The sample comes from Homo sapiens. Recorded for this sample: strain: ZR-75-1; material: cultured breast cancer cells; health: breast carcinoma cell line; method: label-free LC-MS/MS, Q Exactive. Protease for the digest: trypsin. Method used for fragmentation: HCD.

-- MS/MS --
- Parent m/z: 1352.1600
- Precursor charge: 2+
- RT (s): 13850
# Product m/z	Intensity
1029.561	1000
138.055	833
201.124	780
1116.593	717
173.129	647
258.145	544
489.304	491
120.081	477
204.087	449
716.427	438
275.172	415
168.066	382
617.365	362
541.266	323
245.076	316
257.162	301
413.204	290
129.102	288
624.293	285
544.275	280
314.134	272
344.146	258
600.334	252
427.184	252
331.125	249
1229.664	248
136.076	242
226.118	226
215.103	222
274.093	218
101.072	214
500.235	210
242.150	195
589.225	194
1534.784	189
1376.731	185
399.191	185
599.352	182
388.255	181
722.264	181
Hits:
* TVVDESEN(+0.98)FFSAFLSPTDVQTIQK	0.60
* TVVDESENFFSAFLSPTDVQTIQK via the M+1 peak	0.30
Deamidation and a 13C precursor both add about 1 Da.
Protein: TATA element modulatory factor (TMF1, P82094)
Location: 88-111
Assignments for the first candidate: 275.172 -> y2 | 388.255 -> y3 | 489.304 -> y4 | 617.365 -> y5 | 716.427 -> y6 | 1029.561 -> y9 | 1116.593 -> y10 | 1229.664 -> y11 | 1376.731 -> y12 | 201.124 -> b2 | 129.102 -> y1-H2O | 257.162 -> y2-H2O | 258.145 -> y2-NH3 | 599.352 -> y5-H2O | 600.334 -> y5-NH3 | 173.129 -> a2 | 215.103 -> int VD | 242.150 -> int IQ | 245.076 -> int DE | 314.134 -> int PTD | 344.146 -> int VDE | 413.204 -> int PTDV | 541.266 -> int PTDVQ | 101.072 -> imm. Q | 120.081 -> imm. F